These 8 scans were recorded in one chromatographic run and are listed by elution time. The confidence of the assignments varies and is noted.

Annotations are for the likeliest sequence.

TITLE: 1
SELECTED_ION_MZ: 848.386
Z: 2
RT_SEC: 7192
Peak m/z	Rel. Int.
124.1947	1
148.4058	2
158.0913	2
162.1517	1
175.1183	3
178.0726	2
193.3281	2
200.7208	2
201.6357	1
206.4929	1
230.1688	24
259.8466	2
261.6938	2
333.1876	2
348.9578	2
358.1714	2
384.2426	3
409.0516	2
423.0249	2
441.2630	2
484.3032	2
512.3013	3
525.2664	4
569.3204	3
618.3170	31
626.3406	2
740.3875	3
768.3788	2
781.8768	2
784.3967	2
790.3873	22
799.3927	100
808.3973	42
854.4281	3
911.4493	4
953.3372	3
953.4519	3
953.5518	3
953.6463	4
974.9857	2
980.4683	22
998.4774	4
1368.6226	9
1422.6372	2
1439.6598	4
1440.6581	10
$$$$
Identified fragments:
158.0913 → y1-17
175.1183 → y1
230.1688 → intact tag
333.1876 → y3
384.2426 → b2
441.2630 → b3
484.3032 → a4
512.3013 → b4
569.3204 → b5
618.3170 → y6
626.3406 → b6
740.3875 → b8
799.3927 → p-98^2
854.4281 → b10
911.4493 → b11
980.4683 → b12-98
Sequences that fit:
* (+229.16)-PGGAGGGGGGGS(+79.97)PSTTGR: 0.90
Monoisotopic mass: 1694.7576 Da
Protein: Spermatogenesis-associated protein 17 (CHLRE_11g482300v5, A0A2K3D8V0)
Position in protein: 245-262
Residues the ladder does not order: P1-G2, P13-T15, T16-G17

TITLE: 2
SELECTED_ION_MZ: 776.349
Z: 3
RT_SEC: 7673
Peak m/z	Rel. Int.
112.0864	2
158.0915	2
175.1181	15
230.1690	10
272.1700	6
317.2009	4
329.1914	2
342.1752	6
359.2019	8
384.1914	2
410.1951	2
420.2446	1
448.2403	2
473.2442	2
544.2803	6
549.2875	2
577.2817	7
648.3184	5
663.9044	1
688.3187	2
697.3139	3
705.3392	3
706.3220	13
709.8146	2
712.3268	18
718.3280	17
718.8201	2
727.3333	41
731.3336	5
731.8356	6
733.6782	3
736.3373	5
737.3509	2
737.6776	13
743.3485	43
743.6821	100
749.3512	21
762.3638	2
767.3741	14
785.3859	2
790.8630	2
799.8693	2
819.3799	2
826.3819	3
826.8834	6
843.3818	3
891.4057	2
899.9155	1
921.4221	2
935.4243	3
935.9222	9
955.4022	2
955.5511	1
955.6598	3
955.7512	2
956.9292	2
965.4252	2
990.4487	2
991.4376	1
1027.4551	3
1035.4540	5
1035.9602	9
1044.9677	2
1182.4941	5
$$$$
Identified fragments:
112.0864 → imm R-17
158.0915 → y1-17
175.1181 → y1
230.1690 → intact tag
317.2009 → b1
342.1752 → y3-17
359.2019 → y3
384.1914 → y8-98^2
420.2446 → a2
448.2403 → b2
473.2442 → y4
544.2803 → y5
549.2875 → a3
577.2817 → b3
648.3184 → b4
705.3392 → b5
731.3336 → b16^2
731.8356 → b16^2 13C
743.3485 → p-98^3
743.6821 → p-98^3 13C
762.3638 → b6
767.3741 → y8-98
790.8630 → y20-98^2
819.3799 → b7
826.3819 → y21-98^2
826.8834 → y21-98^2 13C
935.4243 → b21-98^2
935.9222 → b21-98^2 13C
990.4487 → b10
1027.4551 → b23-98^2
Sequences that fit:
* (+229.16)-SMEAGGGGGGGGGGSRPGS(+79.97)ANPSR picked at isotope +1: 0.95
* (+229.16)-SMEAGGGGGGGGGGS(+79.97)RPGSANPSR picked at isotope +1: 0.05
Monoisotopic mass: 2325.0120 Da
Protein: Protein kinase domain-containing protein (CHLRE_14g626466v5, A0A2K3CYC2)
Position in protein: 597-620
Residues the ladder does not order: G11-R16, P17-S19, P22-S23

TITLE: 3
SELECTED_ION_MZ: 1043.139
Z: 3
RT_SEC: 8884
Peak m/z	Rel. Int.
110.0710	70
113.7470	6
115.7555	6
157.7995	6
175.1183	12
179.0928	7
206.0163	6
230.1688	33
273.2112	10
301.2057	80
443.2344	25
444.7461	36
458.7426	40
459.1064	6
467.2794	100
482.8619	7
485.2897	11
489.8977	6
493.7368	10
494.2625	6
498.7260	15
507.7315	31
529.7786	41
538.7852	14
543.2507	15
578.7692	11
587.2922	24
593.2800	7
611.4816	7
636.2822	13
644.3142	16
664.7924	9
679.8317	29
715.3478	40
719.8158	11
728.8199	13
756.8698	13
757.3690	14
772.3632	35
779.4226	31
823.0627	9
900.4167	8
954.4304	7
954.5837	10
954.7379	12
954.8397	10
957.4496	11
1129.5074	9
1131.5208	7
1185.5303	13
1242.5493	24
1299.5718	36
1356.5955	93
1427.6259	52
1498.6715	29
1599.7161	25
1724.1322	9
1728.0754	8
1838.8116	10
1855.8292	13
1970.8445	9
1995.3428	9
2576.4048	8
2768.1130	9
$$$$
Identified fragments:
110.0710 → imm H
175.1183 → y1
230.1688 → intact tag
273.2112 → a1
301.2057 → b1
443.2344 → y4
458.7426 → b8-98^2
467.2794 → b3-18
485.2897 → b3
494.2625 → b9-98^2
498.7260 → b8-18^2
507.7315 → b8^2
529.7786 → b10-98^2
543.2507 → b9^2
578.7692 → b10^2
587.2922 → b11-98^2
636.2822 → b11^2
644.3142 → b13-98^2
664.7924 → b12^2
679.8317 → b14-98^2
715.3478 → y8
719.8158 → b14-18^2
728.8199 → b14^2
772.3632 → y9
779.4226 → b7-98
900.4167 → y10
957.4496 → y11
1185.5303 → y15
1242.5493 → y16
1299.5718 → y17
1356.5955 → y18
1427.6259 → y19
1498.6715 → y20
1599.7161 → y21
1838.8116 → y25-17
1855.8292 → y25
1970.8445 → y26
Sequences that fit:
* (+229.16)-APSPAGS(+79.97)HAAN(+0.98)GGAATAAGGGGGGGGQGSGGAGPNR picked at isotope +1: 0.90
Monoisotopic mass: 3125.3863 Da
Protein: AAA+ ATPase domain-containing protein (CHLRE_06g297850v5, A0A2K3DQQ4)
Position in protein: 433-468
Residues the ladder does not order: P2-S3, P4-H8, G13-A14, S29-A32, G33-N35

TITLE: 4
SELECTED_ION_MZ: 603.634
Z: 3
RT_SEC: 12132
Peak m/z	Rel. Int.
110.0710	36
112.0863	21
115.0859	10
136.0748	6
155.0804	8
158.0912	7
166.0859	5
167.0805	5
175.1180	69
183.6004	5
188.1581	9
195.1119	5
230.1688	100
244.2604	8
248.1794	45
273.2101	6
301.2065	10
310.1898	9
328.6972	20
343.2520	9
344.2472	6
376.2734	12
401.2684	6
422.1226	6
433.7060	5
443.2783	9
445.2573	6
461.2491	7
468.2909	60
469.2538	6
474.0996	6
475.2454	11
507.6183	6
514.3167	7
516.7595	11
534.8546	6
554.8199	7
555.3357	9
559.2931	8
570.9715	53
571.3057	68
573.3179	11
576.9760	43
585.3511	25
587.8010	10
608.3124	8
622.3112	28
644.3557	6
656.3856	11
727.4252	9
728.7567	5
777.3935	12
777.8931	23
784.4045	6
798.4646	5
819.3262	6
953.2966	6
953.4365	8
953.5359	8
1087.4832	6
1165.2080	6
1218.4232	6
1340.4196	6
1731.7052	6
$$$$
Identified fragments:
112.0863 → imm R-17
158.0912 → y1-17
175.1180 → y1
230.1688 → intact tag
343.2520 → b1
445.2573 → y4
570.9715 → p-98^3
571.3057 → p-98^3 13C
573.3179 → y6
656.3856 → b6
727.4252 → b7
Sequences that fit:
* (+229.16)-LGAGAGAGGGGGS(+79.97)GAGRGGR: 0.50

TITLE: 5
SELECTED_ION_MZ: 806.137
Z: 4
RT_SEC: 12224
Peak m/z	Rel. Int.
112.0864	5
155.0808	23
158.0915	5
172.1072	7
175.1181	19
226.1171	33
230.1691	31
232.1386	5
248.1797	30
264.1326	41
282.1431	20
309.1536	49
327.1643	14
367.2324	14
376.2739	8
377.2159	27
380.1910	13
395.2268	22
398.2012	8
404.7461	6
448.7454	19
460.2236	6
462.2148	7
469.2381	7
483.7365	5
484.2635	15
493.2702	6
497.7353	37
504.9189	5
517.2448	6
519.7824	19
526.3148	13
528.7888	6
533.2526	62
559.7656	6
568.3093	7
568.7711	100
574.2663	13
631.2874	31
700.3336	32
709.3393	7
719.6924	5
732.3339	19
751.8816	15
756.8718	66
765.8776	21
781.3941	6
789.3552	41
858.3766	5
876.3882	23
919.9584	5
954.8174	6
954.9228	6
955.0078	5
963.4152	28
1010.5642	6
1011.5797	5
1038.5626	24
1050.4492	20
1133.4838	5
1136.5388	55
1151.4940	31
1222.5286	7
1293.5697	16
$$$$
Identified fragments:
112.0864 → imm R-17
155.0808 → internal PG
158.0915 → y1-17
175.1181 → y1
226.1171 → internal PGA
230.1691 → intact tag
232.1386 → y2
264.1326 → internal PPS-18
282.1431 → internal PPS
327.1643 → internal PGAT
395.2268 → internal PPSL
398.2012 → internal PGATA
448.7454 → b9-98^2
460.2236 → y6
462.2148 → b8^2
469.2381 → internal PGATAA
484.2635 → b10-98^2
497.7353 → b9^2
517.2448 → y7
519.7824 → b11-98^2
533.2526 → b10^2
559.7656 → b11-18^2
568.3093 → b12-98^2
568.7711 → b11^2
574.2663 → y8
631.2874 → y9
700.3336 → b14-18^2
709.3393 → b14^2
732.3339 → y10
756.8718 → b15-18^2
765.8776 → b15^2
781.3941 → p-98^4
789.3552 → y11
858.3766 → y12-18
876.3882 → y12
919.9584 → b19-18^2
963.4152 → y13
1038.5626 → b11-98
1050.4492 → y14
1133.4838 → y15-18
1136.5388 → b11
1151.4940 → y15
1222.5286 → y16
1293.5697 → y17
Sequences that fit:
* (+229.16)-RGS(+79.97)AAGGGAAAPPSLPGATAAATSSSGTGGGGGGGGR picked at isotope +1: 0.99
Monoisotopic mass: 3219.5221 Da
Protein: histone deacetylase (CHLRE_11g467706v5, A0A2K3D7S0)
Position in protein: 531-567
Residues the ladder does not order: R1-G8, P12-S14, P16-A20

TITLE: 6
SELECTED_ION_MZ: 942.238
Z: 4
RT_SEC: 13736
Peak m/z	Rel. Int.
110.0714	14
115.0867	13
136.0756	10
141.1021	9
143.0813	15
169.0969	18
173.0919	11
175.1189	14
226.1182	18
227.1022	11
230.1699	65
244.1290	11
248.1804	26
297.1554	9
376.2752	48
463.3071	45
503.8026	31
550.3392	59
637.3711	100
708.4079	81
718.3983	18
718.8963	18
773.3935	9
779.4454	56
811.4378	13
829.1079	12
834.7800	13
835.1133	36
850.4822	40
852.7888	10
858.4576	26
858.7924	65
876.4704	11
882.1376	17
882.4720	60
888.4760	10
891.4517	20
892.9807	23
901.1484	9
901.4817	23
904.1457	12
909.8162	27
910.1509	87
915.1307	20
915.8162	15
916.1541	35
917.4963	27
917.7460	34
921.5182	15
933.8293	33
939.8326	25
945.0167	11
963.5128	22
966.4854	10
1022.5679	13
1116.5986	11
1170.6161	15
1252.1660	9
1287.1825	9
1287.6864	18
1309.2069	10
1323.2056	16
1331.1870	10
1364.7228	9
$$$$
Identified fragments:
226.1182 → internal PAG
230.1699 → intact tag
244.1290 → internal ATA
297.1554 → internal PAGA
376.2752 → y1
463.3071 → y2
503.8026 → b9-98^2
550.3392 → y3
637.3711 → y4
708.4079 → y5
718.3983 → b13-98^2
718.8963 → b13-98^2 13C
779.4454 → y6
850.4822 → y7
921.5182 → y8
1022.5679 → y9
1287.1825 → b24-98^2
1287.6864 → b24-98^2 13C
Sequences that fit:
* (+229.16)-AALRPAGAS(+79.97)TNVDEALRPQEATAAATAAAASSSK(+229.16) picked at isotope +2: 0.40
* (+229.16)-AALRPAGAS(+79.97)TNVDEALRPQ(+0.98)EATAAATAAAASSSK(+229.16) picked at isotope +1: 0.30
* (+229.16)-AALRPAGAS(+79.97)TN(+0.98)VDEALRPQEATAAATAAAASSSK(+229.16) picked at isotope +1: 0.20
Protein: PLAT domain-containing protein (CHLRE_03g166800v5, A0A2K3DWS6)
Position in protein: 1756-1789

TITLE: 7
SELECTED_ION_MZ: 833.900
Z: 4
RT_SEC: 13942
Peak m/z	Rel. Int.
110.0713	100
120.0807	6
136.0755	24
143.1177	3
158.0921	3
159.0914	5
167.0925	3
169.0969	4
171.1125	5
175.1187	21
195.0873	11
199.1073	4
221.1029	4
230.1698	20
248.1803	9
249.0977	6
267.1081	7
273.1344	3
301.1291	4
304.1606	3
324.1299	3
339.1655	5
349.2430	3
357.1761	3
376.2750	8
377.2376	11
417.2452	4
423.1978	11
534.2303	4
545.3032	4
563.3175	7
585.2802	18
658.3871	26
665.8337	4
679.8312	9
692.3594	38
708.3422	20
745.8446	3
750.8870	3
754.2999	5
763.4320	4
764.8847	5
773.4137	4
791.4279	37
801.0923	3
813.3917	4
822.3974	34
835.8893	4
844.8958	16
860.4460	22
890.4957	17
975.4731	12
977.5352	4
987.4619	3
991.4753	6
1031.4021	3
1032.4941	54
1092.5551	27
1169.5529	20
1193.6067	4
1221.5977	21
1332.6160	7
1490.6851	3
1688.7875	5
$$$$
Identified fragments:
110.0713 → imm H
120.0807 → imm F
136.0755 → imm Y
143.1177 → internal GI-28
158.0921 → y1-17
159.0914 → imm W
167.0925 → internal HG-28
171.1125 → internal GI
175.1187 → y1
195.0873 → internal HG
199.1073 → internal PT
230.1698 → intact tag
249.0977 → internal EH-18
267.1081 → internal EH
273.1344 → internal YH-28
301.1291 → internal YH
304.1606 → y2
324.1299 → internal EHG
349.2430 → a1
357.1761 → internal DLQ
377.2376 → b1
417.2452 → y3
423.1978 → internal HGID
545.3032 → y4
563.3175 → b2
585.2802 → y10^2
658.3871 → y5
679.8312 → b9^2
692.3594 → b3
708.3422 → b10^2
745.8446 → y13^2
763.4320 → a4
764.8847 → b11^2
773.4137 → y6
791.4279 → b4
813.3917 → b12-18^2
822.3974 → b12^2
835.8893 → y15-18^2
844.8958 → y15^2
860.4460 → y7
890.4957 → b5
975.4731 → y8
977.5352 → b6
987.4619 → y18^2
991.4753 → b16-18^2
1032.4941 → y9
1092.5551 → b7
1169.5529 → y10
1193.6067 → a8
1221.5977 → b8
1332.6160 → y11
1490.6851 → y13
1688.7875 → y15
Sequences that fit:
* (+229.16)-FWEVVSDEHGIDPTGTYHGDSDLQLER picked at isotope +1: 0.99
Monoisotopic mass: 3330.5632 Da
Protein: Tubulin beta-1/beta-2 chain (TUBB1, P04690)
Position in protein: 20-46
Residues the ladder does not order: P13-T14, G15-T16

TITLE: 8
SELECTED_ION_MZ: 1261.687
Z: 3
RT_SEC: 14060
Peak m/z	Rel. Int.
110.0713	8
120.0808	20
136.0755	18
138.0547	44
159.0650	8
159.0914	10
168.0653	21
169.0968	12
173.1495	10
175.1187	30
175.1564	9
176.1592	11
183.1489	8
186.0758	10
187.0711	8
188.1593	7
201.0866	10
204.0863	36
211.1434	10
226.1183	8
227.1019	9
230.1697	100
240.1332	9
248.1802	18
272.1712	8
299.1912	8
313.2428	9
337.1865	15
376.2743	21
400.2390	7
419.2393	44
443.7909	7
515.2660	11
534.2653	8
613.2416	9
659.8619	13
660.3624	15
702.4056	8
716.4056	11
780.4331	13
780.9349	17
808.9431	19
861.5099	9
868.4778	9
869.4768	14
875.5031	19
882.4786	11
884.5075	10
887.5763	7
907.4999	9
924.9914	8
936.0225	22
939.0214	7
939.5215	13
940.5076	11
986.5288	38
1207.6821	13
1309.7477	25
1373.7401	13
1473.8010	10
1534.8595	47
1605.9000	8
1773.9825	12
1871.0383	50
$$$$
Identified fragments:
120.0808 → imm F
175.1187 → y1
230.1697 → intact tag
443.7909 → b4^2
659.8619 → b8^2
660.3624 → b8^2 13C
716.4056 → b9^2
780.4331 → b10^2
780.9349 → b10^2 13C
808.9431 → b11^2
882.4786 → b12^2
939.0214 → b13^2
939.5215 → b13^2 13C
1373.7401 → y15
Sequences that fit:
* (+229.16)-K(+229.16)LADNC(+57.02)TGLQGFLVFN(+0.98)AVGGGTGSGLGSLLLER picked at isotope +2: 0.60
* (+229.16)-K(+229.16)LADNC(+57.02)TGLQGFLVFNAVGGGTGSGLGSLLLER picked at isotope +3: 0.30

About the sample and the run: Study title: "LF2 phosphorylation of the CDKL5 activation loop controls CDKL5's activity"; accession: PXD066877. The sample originates from Chlamydomonas reinhardtii. Conditions of this sample: method: TMT 6-plex, Q Exactive Plus. Enzyme used for proteolysis: trypsin. MS2 fragmentation method: HCD.